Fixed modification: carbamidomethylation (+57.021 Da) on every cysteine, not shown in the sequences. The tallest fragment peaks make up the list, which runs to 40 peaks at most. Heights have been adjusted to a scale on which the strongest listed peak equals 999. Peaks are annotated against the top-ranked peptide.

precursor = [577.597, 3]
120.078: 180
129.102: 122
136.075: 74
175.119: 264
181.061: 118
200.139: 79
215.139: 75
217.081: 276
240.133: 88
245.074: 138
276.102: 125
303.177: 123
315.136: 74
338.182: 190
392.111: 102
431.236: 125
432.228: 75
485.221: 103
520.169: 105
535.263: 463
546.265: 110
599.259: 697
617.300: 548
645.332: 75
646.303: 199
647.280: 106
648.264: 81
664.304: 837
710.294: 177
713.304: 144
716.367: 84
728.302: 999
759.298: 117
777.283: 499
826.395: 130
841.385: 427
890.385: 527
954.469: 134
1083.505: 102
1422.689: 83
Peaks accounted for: y1 +R 175.119, y2 +Y 338.182, y3 +M(+15.99) 485.221, y4 +N 599.259, y5 +E 728.302, y6 +L 841.385, y7 +L 954.469, y8 +E 1083.505, b2 +DE 245.074, b3 +M(+15.99) 392.111, b4 +Q 520.169, b5 +K 648.264, b7 +EL 890.385, y4-CH4SO 535.263, y5-CH4SO 664.304, y5-H2O 710.294, b6-CH4SO 713.304, b6-H2O 759.298, b7-CH4SO 826.395, a2 217.081, int M(+15.99)Q 276.102, immonium Y 136.075
Top candidate: DEM(+15.99)QKELLENM(+15.99)YR 0.99
Modified residues: oxidation on M3 and oxidation on M11
Chemical formula: C71H115N19O27S2
Calculated monoisotopic mass: 1729.7651 Da
Matched intensity: 69%
Protein match: Vacuolar protein sorting-associated protein 1 (SMACR_04485, A0A8S8ZX08)
Residues: 655-667
Neutral mass: 1729.769 Da
Order not shown by the fragments: D1-E2

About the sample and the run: Sample source (organism): Sordaria macrospora. Digested with trypsin.